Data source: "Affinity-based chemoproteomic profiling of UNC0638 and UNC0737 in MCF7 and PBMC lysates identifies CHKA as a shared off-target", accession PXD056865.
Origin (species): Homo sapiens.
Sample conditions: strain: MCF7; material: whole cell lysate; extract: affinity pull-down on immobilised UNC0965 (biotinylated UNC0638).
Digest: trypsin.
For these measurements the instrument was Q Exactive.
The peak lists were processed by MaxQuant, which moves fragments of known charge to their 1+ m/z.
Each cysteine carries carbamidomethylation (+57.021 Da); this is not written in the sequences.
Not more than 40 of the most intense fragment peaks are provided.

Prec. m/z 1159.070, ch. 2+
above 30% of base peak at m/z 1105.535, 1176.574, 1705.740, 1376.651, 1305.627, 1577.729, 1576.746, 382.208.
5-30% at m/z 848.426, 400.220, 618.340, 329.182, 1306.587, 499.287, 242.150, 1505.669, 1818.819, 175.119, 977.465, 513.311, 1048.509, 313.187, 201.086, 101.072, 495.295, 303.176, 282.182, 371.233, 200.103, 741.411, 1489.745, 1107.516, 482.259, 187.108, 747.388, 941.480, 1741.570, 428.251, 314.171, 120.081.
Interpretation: VSLQALEAEAEAGAETEAMLQR, 99%
PTMs: none
Chemical formula: C96H161N27O37S
Bond coverage: 17 of 21
Residues whose order the peaks leave open: V1-S2, L3-Q4, A18-L20
Explained peaks: y(10) at 1105.54, y(11) at 1176.57, y(16) at 1705.74, y(13) at 1376.65, y(12) at 1305.63, y(15) at 1576.75, y(7) at 848.43, int. SLQA at 400.22, y(5) at 618.34, int. SLQ at 329.18, b(5) at 499.29, int. LQ at 242.15, y(14) at 1505.67, y(17) at 1818.82, y(1) at 175.12, y(8) at 977.47, y(9) at 1048.51, int. LQA at 313.19, int. EA at 201.09, immonium Q at 101.07, y(2) at 303.18, b(3)-H2O at 282.18, int. QA at 200.10, b(7) at 741.41, b(5)-NH3 at 482.26, b(2) at 187.11, y(6) at 747.39, b(9) at 941.48, b(4) at 428.25, int. ALE at 314.17